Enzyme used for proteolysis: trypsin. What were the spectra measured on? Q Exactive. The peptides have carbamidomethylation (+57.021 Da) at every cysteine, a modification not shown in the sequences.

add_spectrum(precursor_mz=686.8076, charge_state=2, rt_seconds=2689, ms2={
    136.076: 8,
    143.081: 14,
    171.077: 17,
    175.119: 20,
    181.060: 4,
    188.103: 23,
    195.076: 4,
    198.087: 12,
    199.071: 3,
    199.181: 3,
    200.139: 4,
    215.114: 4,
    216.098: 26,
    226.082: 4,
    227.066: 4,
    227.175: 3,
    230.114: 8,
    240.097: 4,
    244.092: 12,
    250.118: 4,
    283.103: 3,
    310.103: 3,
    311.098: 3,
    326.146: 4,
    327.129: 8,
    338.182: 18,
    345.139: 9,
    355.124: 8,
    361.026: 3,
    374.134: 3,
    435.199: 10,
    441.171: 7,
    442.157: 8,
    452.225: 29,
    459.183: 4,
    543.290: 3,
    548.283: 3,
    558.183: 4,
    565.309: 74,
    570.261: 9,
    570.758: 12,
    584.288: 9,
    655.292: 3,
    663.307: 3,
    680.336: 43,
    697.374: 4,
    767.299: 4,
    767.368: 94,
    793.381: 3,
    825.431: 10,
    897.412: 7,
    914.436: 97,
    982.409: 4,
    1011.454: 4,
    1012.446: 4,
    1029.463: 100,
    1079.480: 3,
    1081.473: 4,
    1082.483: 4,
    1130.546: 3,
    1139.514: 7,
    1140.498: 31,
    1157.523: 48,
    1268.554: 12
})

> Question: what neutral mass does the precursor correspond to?
1371.601 Da, from (m/z − 1.00728) × 2.

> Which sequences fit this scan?
NTQDFSDINYR (firm, 99%)

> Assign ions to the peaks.
136.076: Imm-Y; 175.119: y1; 188.103: a2; 198.087: b2-H2O; 199.071: b2-NH3; 216.098: b2; 230.114: internal-TQ; 244.092: internal-QD; 326.146: b3-H2O; 327.129: b3-NH3; 338.182: y2; 345.139: internal-TQD; 435.199: y3-NH3; 441.171: b4-H2O; 442.157: b4-NH3; 452.225: y3; 459.183: b4; 548.283: y4-NH3; 565.309: y4; 570.261: y9-H2O++; 570.758: y9-H2O++ 13C; 663.307: y5-NH3; 680.336: y5; 767.368: y6; 897.412: y7-NH3; 914.436: y7; 1011.454: y8-H2O; 1012.446: y8-NH3; 1029.463: y8; 1139.514: y9-H2O; 1140.498: y9-NH3; 1157.523: y9

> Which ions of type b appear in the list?
b2 and b4.

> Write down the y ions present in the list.
y1, y2, y3, y4, y5, y6, y7, y8 and y9.